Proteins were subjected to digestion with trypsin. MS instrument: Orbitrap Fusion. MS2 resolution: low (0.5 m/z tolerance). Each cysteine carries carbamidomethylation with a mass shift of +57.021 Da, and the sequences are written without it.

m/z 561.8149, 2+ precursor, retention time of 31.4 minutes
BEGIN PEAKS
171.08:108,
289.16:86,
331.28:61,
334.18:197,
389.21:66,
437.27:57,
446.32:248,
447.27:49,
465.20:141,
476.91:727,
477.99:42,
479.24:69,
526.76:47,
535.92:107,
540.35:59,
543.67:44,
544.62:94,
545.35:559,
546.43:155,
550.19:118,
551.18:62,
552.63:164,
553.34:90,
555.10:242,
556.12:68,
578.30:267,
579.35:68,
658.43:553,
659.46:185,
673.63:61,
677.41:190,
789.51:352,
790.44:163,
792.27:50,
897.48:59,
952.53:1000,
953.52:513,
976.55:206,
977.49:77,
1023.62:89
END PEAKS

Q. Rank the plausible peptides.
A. VAYMLVDALK
Confidence in the match: very strong

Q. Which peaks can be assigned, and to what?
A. 952.53: y8; 476.91: y8^2; 545.35: y5; 658.43: y6; 953.52: y8 13C; 789.51: y7; 578.30: b5; 446.32: y4; 976.55: b9; 334.18: b3; 677.41: b6; 659.46: y6 13C; 552.63: precursor-H2O^2; 790.44: y7 13C; 546.43: y5 13C; 465.20: b4; 171.08: b2; 1023.62: y9; 977.49: b9 13C; 579.35: b5 13C; 331.28: y3; 437.27: a4; 792.27: b7

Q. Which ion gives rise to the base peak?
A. m/z 952.53 is assigned as y8, that is, the last 8 residues (YMLVDALK), charge 1+.

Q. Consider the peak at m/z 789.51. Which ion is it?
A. m/z 789.51 is assigned as y7, that is, the last 7 residues (MLVDALK), charge 1+.

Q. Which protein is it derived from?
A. UDP-N-acetylmuramate--L-alanine ligase (murC, A0ABT5UVH3), residues 458 to 467.

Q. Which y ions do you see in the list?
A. y3, y4, y5, y6, y7, y8 and y9.